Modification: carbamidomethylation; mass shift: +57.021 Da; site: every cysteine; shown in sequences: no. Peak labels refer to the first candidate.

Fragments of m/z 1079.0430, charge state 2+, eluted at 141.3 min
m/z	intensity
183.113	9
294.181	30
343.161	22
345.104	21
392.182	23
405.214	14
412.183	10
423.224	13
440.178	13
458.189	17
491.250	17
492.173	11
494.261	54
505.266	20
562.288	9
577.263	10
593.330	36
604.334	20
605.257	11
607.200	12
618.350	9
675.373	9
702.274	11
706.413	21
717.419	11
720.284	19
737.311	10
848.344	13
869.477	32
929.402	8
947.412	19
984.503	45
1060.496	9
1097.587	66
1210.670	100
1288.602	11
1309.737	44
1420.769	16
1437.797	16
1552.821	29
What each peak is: {"y2": 294.181, "y3": 423.224, "y4": 494.261, "y5": 593.330, "y6": 706.413, "y7": 869.477, "y8": 984.503, "y9": 1097.587, "y10": 1210.670, "y11": 1309.737, "y12": 1437.797, "y13": 1552.821, "b4": 343.161, "b5": 458.189, "b6": 605.257, "b7": 720.284, "b8": 848.344, "b9": 947.412, "b10": 1060.496, "b12": 1288.602, "y3-H2O": 405.214, "y12-NH3": 1420.769, "b5-H2O": 440.178, "b7-H2O": 702.274, "b9-H2O": 929.402, "a6": 577.263, "GGDD internal": 345.104, "IDY internal": 392.182, "DYLV internal": 491.250, "IIDY internal": 505.266}
Candidates: {"LGGDDFDQVIIDYLVAEFK": "99%"}
Modified residues: none; Elemental formula: C100H149N21O32; Precursor mass error: +1.7 ppm; Intensity explained: 88%; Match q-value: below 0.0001; From protein: Chaperone protein DnaK (dnaK, P45554); Location: 197-215; Taxon: Staphylococcus aureus; Neutral mass: 2156.071 Da; Residues whose order the peaks leave open: L1-D4, F18-K19

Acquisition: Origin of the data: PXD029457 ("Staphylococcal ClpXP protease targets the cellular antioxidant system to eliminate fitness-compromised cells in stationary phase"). Species sampled: Staphylococcus aureus. Digestion of the proteins employed trypsin. Measurements were performed with Orbitrap Fusion Lumos as the instrument.